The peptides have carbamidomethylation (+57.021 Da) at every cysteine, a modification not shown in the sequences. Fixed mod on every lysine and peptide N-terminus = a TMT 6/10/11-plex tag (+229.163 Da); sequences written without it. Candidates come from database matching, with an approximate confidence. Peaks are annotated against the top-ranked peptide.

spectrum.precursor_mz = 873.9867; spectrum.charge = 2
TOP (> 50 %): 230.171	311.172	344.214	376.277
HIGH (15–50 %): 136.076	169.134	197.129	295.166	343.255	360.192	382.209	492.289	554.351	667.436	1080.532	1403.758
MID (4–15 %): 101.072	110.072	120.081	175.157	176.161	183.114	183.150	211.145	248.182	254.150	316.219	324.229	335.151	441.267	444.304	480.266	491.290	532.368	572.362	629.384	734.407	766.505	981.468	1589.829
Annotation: {"230.171": "cleaved tag", "316.219": "a1", "324.229": "PII internal", "344.214": "b1", "376.277": "y1", "441.267": "b2", "554.351": "b3", "667.436": "b4", "734.407": "y4", "766.505": "b5", "981.468": "y6", "1080.532": "y7", "1403.758": "y10"}
Proposed sequence: NPIIVSCGWDK
Assignment confidence: confident
Modifications: only the fixed ones
Formula: C73[13C]8H129N17[15N]2O21S
Precursor mass error: +2.8 ppm
Backbone bonds with an ion: 7 of 10
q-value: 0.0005
Neutral mass: 1745.959 Da

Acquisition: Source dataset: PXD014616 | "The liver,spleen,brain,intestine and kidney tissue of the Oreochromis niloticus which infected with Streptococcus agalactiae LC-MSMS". The sample derives from Oreochromis niloticus niloticus. Sample conditions: fraction: 5. Peptides were produced with trypsin as the protease. Fragmentation by HCD; spectra measured on Q Exactive.